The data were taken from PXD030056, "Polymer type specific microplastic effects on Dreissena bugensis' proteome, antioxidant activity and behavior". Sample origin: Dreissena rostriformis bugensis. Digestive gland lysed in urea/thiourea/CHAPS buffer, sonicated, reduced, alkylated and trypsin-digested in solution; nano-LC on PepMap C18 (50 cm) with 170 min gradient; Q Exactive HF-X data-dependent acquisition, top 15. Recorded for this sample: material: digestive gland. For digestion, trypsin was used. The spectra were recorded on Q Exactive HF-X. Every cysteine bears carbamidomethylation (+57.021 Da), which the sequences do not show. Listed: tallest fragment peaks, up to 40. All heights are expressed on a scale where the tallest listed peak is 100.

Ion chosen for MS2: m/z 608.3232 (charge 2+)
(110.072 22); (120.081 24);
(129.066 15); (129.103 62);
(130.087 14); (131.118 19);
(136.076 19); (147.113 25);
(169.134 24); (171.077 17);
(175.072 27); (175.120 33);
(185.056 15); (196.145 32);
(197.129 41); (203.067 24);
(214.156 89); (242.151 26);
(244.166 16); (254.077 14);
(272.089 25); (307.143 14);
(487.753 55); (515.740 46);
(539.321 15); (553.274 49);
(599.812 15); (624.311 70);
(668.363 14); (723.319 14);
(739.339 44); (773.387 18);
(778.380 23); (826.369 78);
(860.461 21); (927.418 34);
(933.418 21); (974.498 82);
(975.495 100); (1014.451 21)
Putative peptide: QIPVDKVECK [strong, 90%]
Modified residues: only the fixed ones
Calculated monoisotopic mass: 1214.6329 Da
Share of listed intensity explained: 41%
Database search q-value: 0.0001
Source protein: Eukaryotic translation initiation factor 3 subunit B (DPMN_035275, A0A9D4M701)
Measured neutral mass: 1214.632 Da
Peak identities:
129.103	y_1-H2O
130.087	y_1-NH3
147.113	y_1
214.156	a_2
242.151	b_2
307.143	y_2
487.753	y_8(2+)
539.321	int(PVDKV)
599.812	parent-NH3(2+)
668.363	int(PVDKVE)
778.380	y_6
974.498	y_8
975.495	y_8 iso1
Probably mixed in: DSSTSDAGSFSR (2+, m/z 608.76): y_1 175.120, b_2 203.067, y_5 553.274, y_6 624.311, y_7 739.339, y_8 826.369, y_9 927.418, y_10 1014.451